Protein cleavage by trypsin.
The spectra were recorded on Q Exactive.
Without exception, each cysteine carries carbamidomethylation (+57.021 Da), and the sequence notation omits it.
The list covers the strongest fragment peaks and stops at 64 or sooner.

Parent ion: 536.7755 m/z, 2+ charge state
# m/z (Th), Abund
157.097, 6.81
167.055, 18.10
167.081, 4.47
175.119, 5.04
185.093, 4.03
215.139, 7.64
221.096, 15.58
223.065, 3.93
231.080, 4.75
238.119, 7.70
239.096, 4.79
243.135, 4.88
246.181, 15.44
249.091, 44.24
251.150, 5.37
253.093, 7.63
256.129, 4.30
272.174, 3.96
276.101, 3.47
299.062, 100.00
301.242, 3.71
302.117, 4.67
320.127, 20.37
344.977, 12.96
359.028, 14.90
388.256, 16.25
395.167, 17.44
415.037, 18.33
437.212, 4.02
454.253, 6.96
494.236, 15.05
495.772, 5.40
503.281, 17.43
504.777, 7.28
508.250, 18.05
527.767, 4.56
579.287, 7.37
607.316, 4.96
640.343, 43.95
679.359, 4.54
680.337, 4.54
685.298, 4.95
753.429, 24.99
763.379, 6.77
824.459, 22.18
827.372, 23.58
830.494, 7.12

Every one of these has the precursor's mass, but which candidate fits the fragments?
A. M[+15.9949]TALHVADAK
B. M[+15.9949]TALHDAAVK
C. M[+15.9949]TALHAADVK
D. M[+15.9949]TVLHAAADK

Candidate B.

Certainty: very strong, 99%
Explained peaks:
185.093,b2-CH4SO
221.096,a2
231.080,b2-H2O
246.181,y2
249.091,b2
251.150,internal LH
253.093,internal HD
256.129,b3-CH4SO
302.117,b3-H2O
320.127,b3
388.256,y4
395.167,internal HDAA
437.212,internal ALHD
454.253,y9-H2O++
503.281,y5
504.777,precursor-CH4SO++
527.767,precursor-H2O++
640.343,y6
685.298,b6
753.429,y7
763.379,b8-CH4SO
824.459,y8
827.372,b8